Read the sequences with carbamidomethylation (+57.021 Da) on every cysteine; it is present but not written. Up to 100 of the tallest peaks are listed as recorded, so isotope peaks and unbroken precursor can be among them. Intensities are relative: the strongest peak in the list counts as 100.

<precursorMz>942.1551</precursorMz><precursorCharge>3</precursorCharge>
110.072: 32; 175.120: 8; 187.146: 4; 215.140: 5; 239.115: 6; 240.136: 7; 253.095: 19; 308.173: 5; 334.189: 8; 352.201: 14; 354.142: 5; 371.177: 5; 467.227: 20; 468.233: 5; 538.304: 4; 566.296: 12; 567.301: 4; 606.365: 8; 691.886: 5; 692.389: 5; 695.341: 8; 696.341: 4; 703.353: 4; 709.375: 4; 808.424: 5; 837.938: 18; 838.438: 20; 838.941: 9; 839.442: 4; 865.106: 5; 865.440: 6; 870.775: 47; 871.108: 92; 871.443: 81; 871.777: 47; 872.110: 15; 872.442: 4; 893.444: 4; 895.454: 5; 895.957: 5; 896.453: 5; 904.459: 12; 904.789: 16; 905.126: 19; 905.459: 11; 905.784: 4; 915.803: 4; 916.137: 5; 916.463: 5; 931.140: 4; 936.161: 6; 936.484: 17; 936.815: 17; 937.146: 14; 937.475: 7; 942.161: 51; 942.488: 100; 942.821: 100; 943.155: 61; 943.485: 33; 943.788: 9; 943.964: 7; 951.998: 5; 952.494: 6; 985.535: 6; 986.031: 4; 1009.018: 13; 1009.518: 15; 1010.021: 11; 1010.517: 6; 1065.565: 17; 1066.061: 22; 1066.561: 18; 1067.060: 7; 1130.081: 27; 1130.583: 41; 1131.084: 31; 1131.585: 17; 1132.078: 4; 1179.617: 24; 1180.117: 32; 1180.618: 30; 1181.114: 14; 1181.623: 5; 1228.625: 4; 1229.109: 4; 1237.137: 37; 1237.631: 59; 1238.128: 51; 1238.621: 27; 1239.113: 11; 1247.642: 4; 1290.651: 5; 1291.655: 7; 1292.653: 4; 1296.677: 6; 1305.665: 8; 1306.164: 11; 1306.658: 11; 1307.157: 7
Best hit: LTHDVELNLDYERYNSQLLSFVR
Probability correct: 0.99
Formula: C126H194N34O40
Monoisotopic mass: 2823.4192 Da
Intensity explained: 67%
Backbone bonds with an ion: 11 of 22
Taxon: Homo sapiens
Observed mass: 2823.443 Da
Residues the ladder does not order: L1-T2, Y11-E12, R13-V22
Assigned peaks: 175.120: y1; 691.886: y11²⁺; 837.938: y13²⁺; 895.454: y14²⁺; 951.998: y15²⁺; 1009.018: y16²⁺; 1065.565: y17²⁺; 1130.081: y18²⁺; 1179.617: y19²⁺; 1237.137: y20²⁺; 1305.665: y21²⁺; 870.775: y21³⁺; 215.140: b2; 352.201: b3; 467.227: b4; 566.296: b5; 695.341: b6; 808.424: b7; 1228.625: y20-NH3²⁺; 334.189: b3-H2O; 904.459: b8-H2O; 187.146: a2; 538.304: a5; 936.484: precursor-NH3³⁺; 239.115: TH internal; 253.095: HD internal; 354.142: THD internal; 110.072: imm H; 468.233: b4 isotope; 567.301: b5 isotope; 692.389: y11²⁺ isotope; 696.341: b6 isotope; 838.438: y13²⁺ isotope; 838.941: y13²⁺ 2nd isotope; 839.442: y13²⁺ 3rd isotope; 871.108: y21³⁺ isotope; 871.443: y21³⁺ 2nd isotope; 871.777: y21³⁺ 3rd isotope; 895.957: y14²⁺ isotope; 896.453: y14²⁺ 2nd isotope; 905.459: b8-H2O isotope; 936.815: precursor-NH3³⁺ isotope; 937.146: precursor-NH3³⁺ 2nd isotope; 937.475: precursor-NH3³⁺ 3rd isotope; 952.494: y15²⁺ isotope; 1009.518: y16²⁺ isotope; 1010.021: y16²⁺ 2nd isotope; 1010.517: y16²⁺ 3rd isotope; 1066.061: y17²⁺ isotope; 1066.561: y17²⁺ 2nd isotope; 1067.060: y17²⁺ 3rd isotope; 1130.583: y18²⁺ isotope; 1131.084: y18²⁺ 2nd isotope; 1131.585: y18²⁺ 3rd isotope; 1180.117: y19²⁺ isotope; 1180.618: y19²⁺ 2nd isotope; 1181.114: y19²⁺ 3rd isotope; 1237.631: y20²⁺ isotope; 1238.128: y20²⁺ 2nd isotope; 1238.621: y20²⁺ 3rd isotope; 1306.164: y21²⁺ isotope; 1306.658: y21²⁺ 2nd isotope; 1307.157: y21²⁺ 3rd isotope

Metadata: The sample under study is from Homo sapiens. Conditions of this sample: extract: whole proteome; method: triplex SILAC (light/medium/heavy), basic reversed-phase fractionation, Q Exactive; silac mix: light DMSO, medium lenalidomide 1 uM, heavy lenalidomide 10 uM; fraction: 21. The protease used was trypsin. The technique used to fragment the peptides was HCD.